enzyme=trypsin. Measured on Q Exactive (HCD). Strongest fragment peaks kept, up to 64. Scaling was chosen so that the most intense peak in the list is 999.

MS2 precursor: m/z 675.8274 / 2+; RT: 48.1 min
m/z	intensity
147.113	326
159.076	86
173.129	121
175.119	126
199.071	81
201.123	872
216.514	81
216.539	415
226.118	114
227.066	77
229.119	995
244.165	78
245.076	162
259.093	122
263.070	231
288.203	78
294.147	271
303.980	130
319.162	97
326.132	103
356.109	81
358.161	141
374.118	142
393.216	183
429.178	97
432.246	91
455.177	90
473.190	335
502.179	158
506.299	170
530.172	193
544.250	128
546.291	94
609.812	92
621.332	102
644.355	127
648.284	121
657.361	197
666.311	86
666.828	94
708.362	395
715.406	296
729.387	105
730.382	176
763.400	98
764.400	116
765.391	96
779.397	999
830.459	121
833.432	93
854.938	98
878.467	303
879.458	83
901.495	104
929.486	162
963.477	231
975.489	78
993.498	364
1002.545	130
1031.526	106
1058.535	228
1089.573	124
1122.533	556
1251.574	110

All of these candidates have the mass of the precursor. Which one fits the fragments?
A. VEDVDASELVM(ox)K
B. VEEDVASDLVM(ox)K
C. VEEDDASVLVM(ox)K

B, that is, VEEDVASDLVM(ox)K.

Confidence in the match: confident
Marked peaks: 779.397 -> y7, 229.119 -> b2, 201.123 -> a2, 1122.533 -> y10, 708.362 -> y6, 993.498 -> y9, 473.190 -> b4, 147.113 -> y1, 878.467 -> y8, 294.147 -> y2, 1058.535 -> y10-CH4SO, 393.216 -> y3, 506.299 -> y4, 245.076 -> internal ED, 374.118 -> internal EED, 358.161 -> b3, 259.093 -> internal EE, 1251.574 -> y11, 621.332 -> y5, 666.828 -> prec-H2O^2, 455.177 -> b4-H2O, 159.076 -> internal AS, 356.109 -> internal EED-H2O, 975.489 -> y9-H2O, 227.066 -> internal ED-H2O